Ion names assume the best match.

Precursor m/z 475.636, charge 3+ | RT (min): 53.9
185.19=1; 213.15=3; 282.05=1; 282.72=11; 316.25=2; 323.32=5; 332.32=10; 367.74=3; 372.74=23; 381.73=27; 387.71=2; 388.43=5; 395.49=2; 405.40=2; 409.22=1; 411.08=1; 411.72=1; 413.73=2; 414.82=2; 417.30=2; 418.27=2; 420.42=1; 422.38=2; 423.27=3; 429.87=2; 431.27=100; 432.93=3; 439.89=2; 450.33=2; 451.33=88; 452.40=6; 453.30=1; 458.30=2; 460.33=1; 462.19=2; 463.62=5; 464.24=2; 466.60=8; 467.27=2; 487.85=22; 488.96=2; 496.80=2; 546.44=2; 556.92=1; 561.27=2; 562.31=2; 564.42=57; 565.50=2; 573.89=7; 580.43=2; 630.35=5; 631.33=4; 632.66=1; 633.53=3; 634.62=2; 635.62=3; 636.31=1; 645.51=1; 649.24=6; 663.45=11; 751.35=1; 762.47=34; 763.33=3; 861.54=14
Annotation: y1 +K(tmtpro) at 451.33, y2 +L at 564.42, y2 2+ at 282.72, y3 +V at 663.45, y3 2+ at 332.32, b3 +(tmtpro)-QES at 649.24, b4 +I at 762.47, b4 2+ at 381.73, b5 +V at 861.54, b5 2+ at 431.27, b4-H2O 2+ at 372.74, b5-H2O 2+ at 422.38, b6 2+ or y6-H2O 2+ at 487.85, y1 isotope at 452.40, y2 isotope at 565.50, b4 isotope at 763.33
Rank 1: (tmtpro)-QESIVLK(tmtpro), 80%; (tmtpro)-GASEIVLK(tmtpro), 20%
The evidence is split between these peptides.
Observed mass: 1423.886 Da

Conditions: Species: Homo sapiens. HEK293T lysate mixed with EGTA, CaCl2, MgCl2 or both, heated 42-62 °C, soluble fraction collected; reduced, alkylated, SP3 cleanup, LysC/trypsin digestion, TMTpro labelling, fractionation; Orbitrap Eclipse LC-MS/MS. Sample details: strain: HEK293T; material: cell lysate, soluble fraction after heating; treatment: thermal gradient 42-62 °C (PISA); fraction: 3. For digestion, trypsin was used. For these measurements the instrument was Orbitrap Eclipse and fragmentation was done by CID. Low-resolution MS/MS; allow 0.5 m/z on fragment masses.